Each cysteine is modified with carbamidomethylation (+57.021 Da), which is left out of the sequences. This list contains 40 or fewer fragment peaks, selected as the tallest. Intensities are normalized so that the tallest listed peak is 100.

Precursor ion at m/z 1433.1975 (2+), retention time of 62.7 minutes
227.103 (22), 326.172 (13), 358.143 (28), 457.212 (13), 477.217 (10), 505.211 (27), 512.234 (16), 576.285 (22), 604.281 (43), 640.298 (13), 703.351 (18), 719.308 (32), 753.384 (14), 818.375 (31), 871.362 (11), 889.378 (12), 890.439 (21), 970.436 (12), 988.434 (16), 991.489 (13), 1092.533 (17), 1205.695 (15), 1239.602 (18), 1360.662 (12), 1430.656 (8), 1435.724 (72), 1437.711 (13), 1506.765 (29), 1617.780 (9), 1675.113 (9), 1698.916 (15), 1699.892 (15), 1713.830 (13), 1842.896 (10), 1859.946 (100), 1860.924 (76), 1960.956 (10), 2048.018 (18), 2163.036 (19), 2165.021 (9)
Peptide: VPEMFVDSTPQQAPVFTTHLQSYDK
Assignment confidence: 99%
Modified residues: none
Molecular formula: C129H193N31O41S
Explained intensity: 75%
Bond coverage: 16 of 24
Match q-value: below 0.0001
Species: Drosophila melanogaster
Residues the ladder does not order: V1-E3, P10-Q12, P14-V15, S22-K25
Ion assignments: 512.23 y4, 640.30 y5, 753.38 y6, 890.44 y7, 991.49 y8, 1092.53 y9, 1239.60 y10, 1435.72 y12, 1506.77 y13, 1859.95 y16, 1960.96 y17, 2048.02 y18, 2163.04 y19, 326.17 b3, 457.21 b4, 604.28 b5, 703.35 b6, 818.38 b7, 1430.66 b13, 1617.78 y14-NH3, 1842.90 y16-NH3, 988.43 b9-H2O, 576.29 a5, 227.10 internal PE, 358.14 internal PEM, 505.21 internal PEMF, 719.31 internal PEMFVD

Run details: The sample was obtained from Drosophila melanogaster. The sample: material: flight muscle. The enzyme used for digestion was trypsin. Which instrument and fragmentation? Q Exactive HF and HCD.